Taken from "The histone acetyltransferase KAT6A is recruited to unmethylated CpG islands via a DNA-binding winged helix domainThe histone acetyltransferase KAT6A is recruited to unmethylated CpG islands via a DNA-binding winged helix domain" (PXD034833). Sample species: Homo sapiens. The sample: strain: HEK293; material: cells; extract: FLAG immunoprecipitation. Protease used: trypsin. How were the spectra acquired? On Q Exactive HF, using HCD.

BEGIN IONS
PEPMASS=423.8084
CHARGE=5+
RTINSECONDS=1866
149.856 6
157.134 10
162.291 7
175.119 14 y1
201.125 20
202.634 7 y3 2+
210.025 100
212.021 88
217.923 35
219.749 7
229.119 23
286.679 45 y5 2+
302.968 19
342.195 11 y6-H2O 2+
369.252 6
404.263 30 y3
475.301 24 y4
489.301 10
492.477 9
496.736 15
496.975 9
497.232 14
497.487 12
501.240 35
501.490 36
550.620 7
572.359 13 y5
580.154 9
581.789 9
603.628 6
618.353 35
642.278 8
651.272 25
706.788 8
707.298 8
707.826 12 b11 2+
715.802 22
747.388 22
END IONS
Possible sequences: {"LC[Carbamidomethyl]EERKPQEEDEPATKR": "90%"}
Modified residues: carbamidomethylation on C2; Monoisotopic mass: 2114.0062 Da; Matched intensity: 20%; Protein: Transcription factor E2F7 (E2F7, Q96AV8); Protein positions: 596-612; Organism: Homo sapiens